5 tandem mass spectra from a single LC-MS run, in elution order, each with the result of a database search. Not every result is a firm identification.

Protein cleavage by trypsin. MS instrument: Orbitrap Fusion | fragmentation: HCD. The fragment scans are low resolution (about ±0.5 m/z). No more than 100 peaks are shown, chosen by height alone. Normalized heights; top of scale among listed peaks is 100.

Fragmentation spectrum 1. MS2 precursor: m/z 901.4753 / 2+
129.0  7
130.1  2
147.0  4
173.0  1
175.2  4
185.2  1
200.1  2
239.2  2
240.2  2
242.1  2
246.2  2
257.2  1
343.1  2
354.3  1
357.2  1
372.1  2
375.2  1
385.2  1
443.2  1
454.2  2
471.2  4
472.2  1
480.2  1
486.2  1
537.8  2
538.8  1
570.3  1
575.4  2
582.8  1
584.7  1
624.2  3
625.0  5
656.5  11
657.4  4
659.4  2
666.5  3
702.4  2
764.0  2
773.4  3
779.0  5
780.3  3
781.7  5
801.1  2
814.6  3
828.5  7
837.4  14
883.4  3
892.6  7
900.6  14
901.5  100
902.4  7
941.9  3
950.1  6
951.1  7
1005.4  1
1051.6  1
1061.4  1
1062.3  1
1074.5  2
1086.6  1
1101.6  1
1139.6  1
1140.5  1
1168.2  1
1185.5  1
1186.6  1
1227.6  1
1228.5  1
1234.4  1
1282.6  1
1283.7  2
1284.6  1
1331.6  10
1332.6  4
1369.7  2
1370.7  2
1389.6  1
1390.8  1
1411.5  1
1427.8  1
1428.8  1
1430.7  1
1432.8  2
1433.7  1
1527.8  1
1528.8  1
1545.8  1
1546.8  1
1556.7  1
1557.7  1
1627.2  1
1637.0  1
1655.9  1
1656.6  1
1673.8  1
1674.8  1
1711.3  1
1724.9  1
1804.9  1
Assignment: KQDVPSFRPGDTVEVK
Confidence in the match: very strong
Cleavages seen: 8 of 15
Peptide ends: one end was not made by the enzyme
Peak annotations: 129.0 is y1-H2O, 147.0 is y1, 239.2 is b2-H2O, 246.2 is y2, 257.2 is b2, 354.3 is b3-H2O, 357.2 is y3-H2O, 372.1 is b3, 375.2 is y3, 443.2 is a4, 454.2 is b4-NH3, 471.2 is b4, 472.2 is b4 isotope, 575.4 is y5, 666.5 is y12++, 773.4 is y14++, 779.0 is b14++, 837.4 is y15++, 892.6 is p-H2O++, 1227.6 is b11, 1228.5 is b11 isotope, 1331.6 is y12, 1332.6 is y12 isotope, 1427.8 is b13, 1430.7 is y13, 1527.8 is y14-H2O, 1528.8 is y14-H2O isotope, 1545.8 is y14, 1556.7 is b14, 1557.7 is b14 isotope, 1673.8 is y15, 1674.8 is y15 isotope

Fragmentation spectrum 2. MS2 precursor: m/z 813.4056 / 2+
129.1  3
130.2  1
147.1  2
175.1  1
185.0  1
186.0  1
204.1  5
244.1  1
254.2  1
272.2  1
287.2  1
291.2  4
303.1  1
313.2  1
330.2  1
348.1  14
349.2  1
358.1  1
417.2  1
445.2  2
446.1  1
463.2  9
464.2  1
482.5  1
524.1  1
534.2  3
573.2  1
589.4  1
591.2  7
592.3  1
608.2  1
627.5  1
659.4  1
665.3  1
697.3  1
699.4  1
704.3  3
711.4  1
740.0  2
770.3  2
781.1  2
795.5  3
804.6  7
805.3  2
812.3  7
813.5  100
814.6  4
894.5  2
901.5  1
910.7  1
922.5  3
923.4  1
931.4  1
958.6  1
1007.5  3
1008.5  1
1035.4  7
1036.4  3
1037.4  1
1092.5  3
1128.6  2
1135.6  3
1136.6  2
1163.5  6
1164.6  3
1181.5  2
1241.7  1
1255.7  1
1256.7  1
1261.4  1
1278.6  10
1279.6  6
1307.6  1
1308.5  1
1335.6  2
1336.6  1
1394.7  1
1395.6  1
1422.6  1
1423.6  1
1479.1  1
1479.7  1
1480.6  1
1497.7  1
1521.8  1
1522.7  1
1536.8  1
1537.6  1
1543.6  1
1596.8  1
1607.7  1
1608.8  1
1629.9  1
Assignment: FGGGNRYGLIGAN(deam)GSGK
Confidence in the match: very strong
Cleavages seen: 11 of 16
Peak annotations: 129.1 is y1-H2O, 147.1 is y1, 186.0 is y2-H2O, 204.1 is y2, 244.1 is b3-H2O, 291.2 is y3, 330.2 is y4-H2O, 348.1 is y4, 445.2 is y5-H2O, 463.2 is y5, 464.2 is y5 isotope, 534.2 is y6, 573.2 is y7-H2O, 589.4 is b6, 591.2 is y7, 592.3 is y7 isotope, 704.3 is y8, 711.4 is y15++, 740.0 is y16++, 804.6 is p-H2O++, 805.3 is p-NH3++, 894.5 is a9, 922.5 is b9, 923.4 is b9 isotope, 1007.5 is a10, 1035.4 is b10, 1036.4 is b10 isotope, 1092.5 is b11, 1135.6 is a12, 1163.5 is b12, 1164.6 is b12 isotope, 1261.4 is b13-NH3, 1278.6 is b13, 1279.6 is b13 isotope, 1335.6 is b14, 1336.6 is b14 isotope, 1394.7 is a15, 1422.6 is b15, 1479.7 is b16, 1480.6 is b16 isotope

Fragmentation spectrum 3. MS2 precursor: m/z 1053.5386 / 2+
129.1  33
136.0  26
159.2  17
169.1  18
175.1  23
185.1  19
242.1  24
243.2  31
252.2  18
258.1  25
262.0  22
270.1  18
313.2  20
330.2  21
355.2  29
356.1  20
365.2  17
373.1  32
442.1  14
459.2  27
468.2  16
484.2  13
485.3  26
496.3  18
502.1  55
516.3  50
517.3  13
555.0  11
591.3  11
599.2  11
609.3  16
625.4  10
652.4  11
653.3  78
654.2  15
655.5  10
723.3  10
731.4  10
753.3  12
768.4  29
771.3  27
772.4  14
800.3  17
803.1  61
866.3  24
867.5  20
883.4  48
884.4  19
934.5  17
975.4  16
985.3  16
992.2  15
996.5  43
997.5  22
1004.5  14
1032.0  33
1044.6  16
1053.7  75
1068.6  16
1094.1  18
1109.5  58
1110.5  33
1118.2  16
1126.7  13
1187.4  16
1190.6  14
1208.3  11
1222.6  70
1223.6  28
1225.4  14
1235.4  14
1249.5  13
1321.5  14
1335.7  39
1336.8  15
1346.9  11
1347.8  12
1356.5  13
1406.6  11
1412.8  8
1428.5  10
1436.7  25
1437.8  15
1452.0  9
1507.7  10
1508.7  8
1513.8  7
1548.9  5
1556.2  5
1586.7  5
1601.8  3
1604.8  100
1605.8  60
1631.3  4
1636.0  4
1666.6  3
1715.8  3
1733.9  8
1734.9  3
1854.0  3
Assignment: (carb)-SNQEPATILLIDDHPMLR
Confidence in the match: moderate
Peak annotations: 175.1 is y1, 270.1 is y2-H2O, 373.1 is b3, 484.2 is b4-H2O, 485.3 is b4-NH3, 502.1 is b4, 516.3 is y4, 517.3 is y4 isotope, 599.2 is b5, 653.3 is y5, 654.2 is y5 isotope, 753.3 is b7-H2O, 768.4 is y6, 771.3 is b7, 772.4 is b7 isotope, 803.1 is y14++, 866.3 is b8-H2O or y7-NH3, 883.4 is y7, 884.4 is b8, 996.5 is y8, 1044.6 is p-H2O++, 1109.5 is y9, 1222.6 is y10, 1321.5 is b12-NH3, 1335.7 is y11, 1336.8 is y11 isotope, 1436.7 is y12 or b13-NH3, 1507.7 is y13, 1508.7 is y13 isotope, 1604.8 is y14, 1605.8 is y14 isotope, 1715.8 is y15-H2O, 1733.9 is y15, 1734.9 is y15 isotope

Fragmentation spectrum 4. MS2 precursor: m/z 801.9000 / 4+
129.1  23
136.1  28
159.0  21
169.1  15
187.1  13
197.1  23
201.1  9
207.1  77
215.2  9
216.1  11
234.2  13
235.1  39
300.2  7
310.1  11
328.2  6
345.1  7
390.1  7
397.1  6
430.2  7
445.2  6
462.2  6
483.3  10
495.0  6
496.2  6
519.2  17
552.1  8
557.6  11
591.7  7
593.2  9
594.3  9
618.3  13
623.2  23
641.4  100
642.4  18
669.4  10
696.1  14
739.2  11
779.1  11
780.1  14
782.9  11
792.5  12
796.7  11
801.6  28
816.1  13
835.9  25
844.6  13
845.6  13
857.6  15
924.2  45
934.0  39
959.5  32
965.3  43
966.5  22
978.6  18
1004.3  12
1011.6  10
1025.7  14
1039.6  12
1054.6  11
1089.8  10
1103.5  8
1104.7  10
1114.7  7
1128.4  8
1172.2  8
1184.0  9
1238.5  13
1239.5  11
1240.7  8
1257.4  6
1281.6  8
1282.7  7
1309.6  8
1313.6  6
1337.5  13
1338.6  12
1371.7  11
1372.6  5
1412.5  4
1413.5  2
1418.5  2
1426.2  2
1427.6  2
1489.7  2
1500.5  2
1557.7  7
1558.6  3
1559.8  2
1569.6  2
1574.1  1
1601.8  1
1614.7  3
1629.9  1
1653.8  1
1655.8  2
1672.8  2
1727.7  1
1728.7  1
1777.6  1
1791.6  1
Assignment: SFVDGEWRFNVPVLWDQYPHIVGWEK at M+1
Confidence in the match: very strong
Cleavages seen: 12 of 25
Peak annotations: 129.1 is y1-H2O, 136.1 is immonium Y, 159.0 is immonium W, 207.1 is a2, 235.1 is b2, 445.2 is y3-NH3, 462.2 is y3, 483.3 is y8++, 519.2 is y4, 618.3 is y5, 623.2 is y15+++, 669.4 is b11++, 835.9 is y13++, 934.0 is y15++, 959.5 is b8-H2O, 965.3 is y8, 966.5 is y8 isotope, 1039.6 is y25+++, 1128.4 is y9, 1238.5 is b10, 1239.5 is b10 isotope, 1309.6 is a11, 1337.5 is b11, 1338.6 is b11 isotope, 1371.7 is y11, 1372.6 is y11 isotope, 1557.7 is y12, 1558.6 is y12 isotope

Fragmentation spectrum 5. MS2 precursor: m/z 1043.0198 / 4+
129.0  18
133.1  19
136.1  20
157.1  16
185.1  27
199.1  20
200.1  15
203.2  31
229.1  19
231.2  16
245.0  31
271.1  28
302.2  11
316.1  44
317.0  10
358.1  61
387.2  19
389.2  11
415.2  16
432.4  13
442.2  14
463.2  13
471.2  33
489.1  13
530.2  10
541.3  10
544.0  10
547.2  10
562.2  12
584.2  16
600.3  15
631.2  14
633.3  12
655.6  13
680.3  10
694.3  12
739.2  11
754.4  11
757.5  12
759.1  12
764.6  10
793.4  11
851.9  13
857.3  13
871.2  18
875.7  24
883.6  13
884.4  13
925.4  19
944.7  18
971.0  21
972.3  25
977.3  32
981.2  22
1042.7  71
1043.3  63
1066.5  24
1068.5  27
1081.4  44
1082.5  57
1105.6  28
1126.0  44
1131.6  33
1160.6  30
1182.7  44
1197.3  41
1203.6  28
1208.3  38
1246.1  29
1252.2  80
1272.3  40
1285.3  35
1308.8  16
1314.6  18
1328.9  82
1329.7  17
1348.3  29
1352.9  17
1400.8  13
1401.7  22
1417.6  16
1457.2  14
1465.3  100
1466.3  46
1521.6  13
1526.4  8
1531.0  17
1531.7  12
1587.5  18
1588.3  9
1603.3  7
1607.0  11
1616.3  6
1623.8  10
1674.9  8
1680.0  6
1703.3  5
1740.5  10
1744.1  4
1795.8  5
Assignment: IAMVFQSFALMPHMTVLDNTAFGMELAGINAEERREK at M+1
Confidence in the match: very strong
Cleavages seen: 16 of 36
Peak annotations: 129.0 is y1-H2O, 157.1 is a2, 185.1 is b2, 316.1 is b3, 387.2 is a4, 415.2 is b4, 432.4 is y3, 562.2 is b5, 925.4 is y16++, 977.3 is y26+++, 1068.5 is y19++, 1082.5 is y29+++, 1126.0 is y20++, 1131.6 is y30+++, 1160.6 is b21++ or y31+++, 1182.7 is y21++, 1252.2 is y33+++, 1272.3 is y11, 1285.3 is y34+++, 1328.9 is y35+++, 1348.3 is y24++, 1465.3 is y26++, 1531.0 is y27++, 1587.5 is y28++, 1795.8 is y32-NH3++